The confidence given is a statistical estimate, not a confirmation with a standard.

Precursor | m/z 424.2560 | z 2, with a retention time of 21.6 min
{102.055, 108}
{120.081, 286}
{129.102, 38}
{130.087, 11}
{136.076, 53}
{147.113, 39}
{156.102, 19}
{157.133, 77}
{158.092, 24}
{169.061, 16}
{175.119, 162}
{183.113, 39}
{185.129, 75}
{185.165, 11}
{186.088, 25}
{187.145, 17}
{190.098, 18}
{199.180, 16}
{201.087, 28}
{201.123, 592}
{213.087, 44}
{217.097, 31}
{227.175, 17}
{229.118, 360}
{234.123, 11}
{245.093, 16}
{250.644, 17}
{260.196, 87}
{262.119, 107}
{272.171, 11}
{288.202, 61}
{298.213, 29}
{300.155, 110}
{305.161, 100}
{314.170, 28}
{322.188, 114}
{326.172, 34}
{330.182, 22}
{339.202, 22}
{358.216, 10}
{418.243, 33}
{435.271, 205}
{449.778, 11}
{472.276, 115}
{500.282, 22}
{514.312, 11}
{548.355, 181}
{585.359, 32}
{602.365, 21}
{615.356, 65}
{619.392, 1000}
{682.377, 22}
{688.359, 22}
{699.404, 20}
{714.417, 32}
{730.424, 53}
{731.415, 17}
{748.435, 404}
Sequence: VEALIFR (confident)
Modified residues: none
Molecular formula: C40H66N10O10
Monoisotopic mass: 846.4963 Da
Precursor mass error: +1.3 ppm
Explained intensity: 78%
Taxon: Mus musculus
Observed mass: 846.497 Da
Peak annotations: 102.055 imm(E); 120.081 imm(F); 157.133 int(AL-CO); 158.092 y1-NH3; 175.119 y1; 185.129 int(AL); 199.180 int(LI-CO); 201.087 int(EA); 201.123 a2; 227.175 int(LI); 229.118 b2; 298.213 int(ALI); 300.155 b3; 305.161 y2-NH3; 314.170 int(EAL); 322.188 y2; 418.243 y3-NH3; 435.271 y3; 548.355 y4; 602.365 y5-NH3; 619.392 y5; 730.424 y6-H2O; 731.415 y6-NH3; 748.435 y6

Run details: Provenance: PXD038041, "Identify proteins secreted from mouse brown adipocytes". Derived from Mus musculus. Protein cleavage by trypsin. Instrument: Q Exactive.